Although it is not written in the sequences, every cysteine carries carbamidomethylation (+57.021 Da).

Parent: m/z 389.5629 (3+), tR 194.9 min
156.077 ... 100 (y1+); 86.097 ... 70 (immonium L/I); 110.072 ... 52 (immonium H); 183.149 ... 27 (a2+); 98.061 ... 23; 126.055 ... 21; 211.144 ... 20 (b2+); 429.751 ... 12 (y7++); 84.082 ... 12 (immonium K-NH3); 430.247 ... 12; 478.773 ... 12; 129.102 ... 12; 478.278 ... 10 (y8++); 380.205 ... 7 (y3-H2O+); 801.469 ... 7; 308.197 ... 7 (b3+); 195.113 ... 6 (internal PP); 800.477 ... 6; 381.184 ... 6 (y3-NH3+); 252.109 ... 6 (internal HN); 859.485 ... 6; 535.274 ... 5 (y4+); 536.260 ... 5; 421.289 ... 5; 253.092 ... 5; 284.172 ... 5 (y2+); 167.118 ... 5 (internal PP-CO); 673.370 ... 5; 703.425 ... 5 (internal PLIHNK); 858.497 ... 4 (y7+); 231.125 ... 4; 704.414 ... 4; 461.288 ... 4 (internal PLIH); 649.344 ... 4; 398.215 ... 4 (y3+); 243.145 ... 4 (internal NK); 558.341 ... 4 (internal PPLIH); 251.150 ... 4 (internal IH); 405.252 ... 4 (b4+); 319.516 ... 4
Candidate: IPPPLIHNKH with an M+1 precursor 35%; else IPPPLIHN[+0.9840]KH 20%
Deamidation and a 13C precursor both add about 1 Da.
Measured neutral mass: 1165.667 Da (M+1 peak)

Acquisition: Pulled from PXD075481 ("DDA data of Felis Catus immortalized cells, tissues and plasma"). The sample derives from Felis catus. Sample conditions: material: brain tissue; health: healthy. The protein sample was treated with trypsin for digestion. How were the spectra acquired? On Q Exactive HF, using HCD.